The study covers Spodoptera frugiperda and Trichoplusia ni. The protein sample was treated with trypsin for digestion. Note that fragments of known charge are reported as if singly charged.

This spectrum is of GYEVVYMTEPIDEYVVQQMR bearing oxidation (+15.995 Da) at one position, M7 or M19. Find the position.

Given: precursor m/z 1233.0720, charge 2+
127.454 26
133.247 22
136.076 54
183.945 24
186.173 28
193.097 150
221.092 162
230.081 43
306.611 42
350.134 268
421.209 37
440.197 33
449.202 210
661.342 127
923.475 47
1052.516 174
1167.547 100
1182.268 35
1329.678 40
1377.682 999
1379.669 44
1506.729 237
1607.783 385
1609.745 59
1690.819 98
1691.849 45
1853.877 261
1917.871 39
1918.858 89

When tested against y11 at 1377.682, y12 at 1506.729 and y13 at 1607.783, the placement at M7 holds and the placement at M19 does not. The modification is located at M7, i.e. GYEVVYM[Oxidation]TEPIDEYVVQQMR.

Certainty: secure
Fragment annotation: 136.076 = imm. Y, 193.097 = a2, 221.092 = b2, 350.134 = b3, 421.209 = a4, 449.202 = b4, 661.342 = y5, 923.475 = y7, 1052.516 = y8, 1167.547 = y9, 1377.682 = y11, 1506.729 = y12, 1607.783 = y13, 1690.819 = y14-CH4SO, 1853.877 = y15-CH4SO, 1917.871 = y15